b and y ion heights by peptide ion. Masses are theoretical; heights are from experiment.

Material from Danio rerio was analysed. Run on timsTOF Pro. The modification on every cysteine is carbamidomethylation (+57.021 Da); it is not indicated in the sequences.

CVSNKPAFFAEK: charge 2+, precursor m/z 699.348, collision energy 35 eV
260.11 17 b2
276.16 40 y2
347.14 15 b3
347.19 73 y3
461.18 31 b4
494.26 22 y4
589.28 19 b5
641.33 29 y5
686.33 9 b6
712.37 14 y6
757.37 21 b7
809.42 100 y7
904.43 39 b8
937.51 17 y8
1051.50 16 b9
1051.56 7 y9
1138.59 18 y10
1251.58 6 b11

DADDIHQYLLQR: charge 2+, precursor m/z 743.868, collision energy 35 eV
302.10 19 b3
303.18 6 y2
416.26 5 y3
417.13 77 b4
529.35 9 y4
530.21 27 b5
667.27 23 b6
692.41 71 y5
795.33 40 b7
820.47 100 y6
957.53 36 y7
958.39 25 b8
1070.61 11 y8
1071.47 20 b9
1184.56 6 b10
1312.62 10 b11

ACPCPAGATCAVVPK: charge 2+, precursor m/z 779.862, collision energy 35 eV
232.08 88 b2
244.17 79 y2
329.13 49 b3
343.23 78 y3
489.16 46 b4
513.34 57 y5
586.21 62 b5
657.25 49 b6
714.27 41 b7
774.42 31 y7
785.31 100 b8
845.45 62 y8
886.35 62 b9
902.48 40 y9
1070.57 56 y11
1230.60 34 y12
1327.65 13 y13

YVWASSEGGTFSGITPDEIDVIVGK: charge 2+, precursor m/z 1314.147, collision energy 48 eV
303.20 77 y3
416.29 100 y4
520.26 49 b4
607.29 38 b5
630.38 49 y6
694.32 68 b6
743.47 68 y7
823.36 40 b7
880.38 21 b8
1084.59 38 y10
1442.77 17 y14

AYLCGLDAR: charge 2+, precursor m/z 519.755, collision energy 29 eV
235.11 13 b2
246.16 24 y2
348.19 13 b3
361.18 23 y3
474.27 15 y4
508.22 11 b4
531.29 95 y5
691.32 100 y6
804.40 36 y7

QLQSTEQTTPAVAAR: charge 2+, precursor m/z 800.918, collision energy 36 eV
242.15 35 b2
246.16 26 y2
317.19 76 y3
370.21 59 b3
416.26 34 y4
457.24 96 b4
487.30 16 y5
558.29 34 b5
584.35 95 y6
685.40 100 y7
687.33 37 b6
786.45 64 y8
815.39 7 b7
914.51 64 y9
916.44 19 b8
1017.48 26 b9
1043.55 6 y10
1114.54 19 b10
1144.60 24 y11
1231.63 6 y12
1355.68 14 b13
1359.69 56 y13

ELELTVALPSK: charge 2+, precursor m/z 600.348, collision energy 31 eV
331.20 16 y3
372.18 100 b3
515.32 29 y5
614.39 33 y6
715.43 56 y7
828.52 85 y8
957.56 35 y9

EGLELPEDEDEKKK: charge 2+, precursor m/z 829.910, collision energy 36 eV
275.21 25 y2
300.16 48 b3
403.30 42 y3
429.20 100 b4
532.35 30 y4
542.28 75 b5
639.33 45 b6
647.37 10 y5
768.38 49 b7
776.41 46 y6
883.40 10 b8
891.44 11 y7
1012.45 22 b9
1020.48 15 y8
1117.54 51 y9
1230.62 35 y10
1359.66 10 y11

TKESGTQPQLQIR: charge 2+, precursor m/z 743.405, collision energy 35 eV
230.15 41 b2
359.19 100 b3
416.26 62 y3
446.22 46 b4
503.25 18 b5
529.35 35 y4
604.29 32 b6
657.40 19 y5
732.35 52 b7
754.46 55 y6
829.41 22 b8
882.52 9 y7
1040.58 41 y9
1070.55 20 b10
1127.62 25 y10
1256.66 26 y11